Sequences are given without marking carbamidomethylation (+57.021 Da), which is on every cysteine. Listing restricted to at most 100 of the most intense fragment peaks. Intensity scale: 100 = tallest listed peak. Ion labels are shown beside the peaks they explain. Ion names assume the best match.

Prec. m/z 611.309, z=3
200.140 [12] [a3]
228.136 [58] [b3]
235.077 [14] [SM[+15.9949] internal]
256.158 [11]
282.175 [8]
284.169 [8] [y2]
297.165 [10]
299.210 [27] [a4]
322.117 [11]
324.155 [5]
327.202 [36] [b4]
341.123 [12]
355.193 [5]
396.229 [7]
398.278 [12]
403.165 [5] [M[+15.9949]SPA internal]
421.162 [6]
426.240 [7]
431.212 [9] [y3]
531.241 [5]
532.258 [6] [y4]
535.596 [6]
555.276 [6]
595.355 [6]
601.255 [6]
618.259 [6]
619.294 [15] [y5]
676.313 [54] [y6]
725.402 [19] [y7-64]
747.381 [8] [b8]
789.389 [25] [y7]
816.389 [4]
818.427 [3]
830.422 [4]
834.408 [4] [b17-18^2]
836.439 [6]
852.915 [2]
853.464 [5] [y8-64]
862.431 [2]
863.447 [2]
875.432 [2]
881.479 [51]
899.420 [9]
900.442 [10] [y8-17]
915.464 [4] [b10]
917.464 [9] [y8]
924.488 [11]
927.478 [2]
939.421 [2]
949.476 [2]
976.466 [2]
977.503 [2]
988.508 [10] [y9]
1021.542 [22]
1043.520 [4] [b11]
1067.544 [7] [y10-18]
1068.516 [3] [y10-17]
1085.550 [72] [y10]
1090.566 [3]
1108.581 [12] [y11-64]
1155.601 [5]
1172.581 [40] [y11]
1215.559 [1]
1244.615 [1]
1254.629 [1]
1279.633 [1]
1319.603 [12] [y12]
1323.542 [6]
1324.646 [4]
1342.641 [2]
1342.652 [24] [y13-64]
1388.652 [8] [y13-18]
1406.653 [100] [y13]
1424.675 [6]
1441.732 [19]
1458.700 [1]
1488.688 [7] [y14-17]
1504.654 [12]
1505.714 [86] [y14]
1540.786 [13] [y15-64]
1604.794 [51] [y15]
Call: AGVVVSM[+15.9949]SPAQLGSTM[+15.9949]HK
Estimated confidence: near certain
Also possible: -
Explained intensity: 71%
Residues whose order the peaks leave open: A1-V3, H17-K18

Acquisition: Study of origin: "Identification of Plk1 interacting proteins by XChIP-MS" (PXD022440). The sample analysed here came from Xenopus laevis. Formaldehyde cross-linked nuclei, sonication, immunoprecipitation with anti-Plk1 or pre-immune serum on protein A Sepharose, short SDS-PAGE, in-gel trypsin digestion; nanoRSLC C18 75 cm, 180 min gradient, TripleTOF 4600, DDA top 20 CID. The sample: material: chromatin immunoprecipitate from sperm nuclei replicated in egg extract; extract: formaldehyde cross-linked chromatin immunoprecipitation, in-gel tryptic digest. Enzyme used for proteolysis: trypsin. The mass spectrometer was TripleTOF 4600.